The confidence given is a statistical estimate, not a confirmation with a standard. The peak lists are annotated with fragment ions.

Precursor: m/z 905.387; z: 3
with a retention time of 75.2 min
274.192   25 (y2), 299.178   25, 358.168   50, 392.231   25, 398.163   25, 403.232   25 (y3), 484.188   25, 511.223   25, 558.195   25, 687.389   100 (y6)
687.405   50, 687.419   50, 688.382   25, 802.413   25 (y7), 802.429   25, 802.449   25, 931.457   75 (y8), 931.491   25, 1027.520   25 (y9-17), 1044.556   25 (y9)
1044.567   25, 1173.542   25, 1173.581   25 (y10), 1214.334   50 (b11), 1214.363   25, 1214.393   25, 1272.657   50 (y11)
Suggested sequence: EGADAT(ph)DDDEDVEVELEDGQVEVR (prob. 90%)
Molecular formula: C105H165N28O54P; Monoisotopic mass: 2713.0764 Da; Explained intensity: 46%; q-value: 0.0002; Precursor neutral mass: 2713.139 Da; Residues whose order the peaks leave open: E1-D11, V12-E13, G19-V21, V23-R24

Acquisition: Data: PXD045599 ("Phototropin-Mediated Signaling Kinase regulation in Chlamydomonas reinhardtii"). The analysed material came from Chlamydomonas reinhardtii. Phosphoproteomics of Chlamydomonas reinhardtii wild type and phototropin mutant cells to find kinases in the phototropin signaling pathway. Cells were dark acclimated and then exposed to blue light. Cleavage enzyme: trypsin. Measured on TripleTOF 5600.